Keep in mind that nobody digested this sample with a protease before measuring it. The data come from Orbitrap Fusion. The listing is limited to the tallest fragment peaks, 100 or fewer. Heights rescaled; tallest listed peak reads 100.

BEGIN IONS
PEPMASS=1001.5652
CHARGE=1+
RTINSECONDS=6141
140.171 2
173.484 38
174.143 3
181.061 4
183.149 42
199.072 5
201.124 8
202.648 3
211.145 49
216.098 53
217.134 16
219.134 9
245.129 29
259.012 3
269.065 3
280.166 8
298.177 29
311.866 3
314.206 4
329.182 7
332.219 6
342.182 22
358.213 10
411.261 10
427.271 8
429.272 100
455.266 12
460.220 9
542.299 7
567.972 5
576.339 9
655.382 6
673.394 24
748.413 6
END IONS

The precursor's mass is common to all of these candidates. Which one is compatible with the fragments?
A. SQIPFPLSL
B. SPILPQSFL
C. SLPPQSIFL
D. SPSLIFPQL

A, peptide SQIPFPLSL. Per candidate, the matched b and y ions number 7 for A, 2 for B, 2 for C and 0 for D.

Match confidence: high, 99%
Peak assignments: 219.134 = y2 +SL, 332.219 = y3 +L, 429.272 = y4 +P, 576.339 = y5 +F, 673.394 = y6 +P, 216.098 = b2 +SQ, 329.182 = b3 +I, 201.124 = y2-H2O, 314.206 = y3-H2O, 411.261 = y4-H2O, 655.382 = y6-H2O, 183.149 = int IP-CO, 211.145 = int IP, 217.134 = int PF-CO, 245.129 = int PF, 280.166 = int PLS-H2O, 298.177 = int PLS, 342.182 = int PFP, 358.213 = int IPF, 455.266 = int IPFP, 542.299 = int PFPLS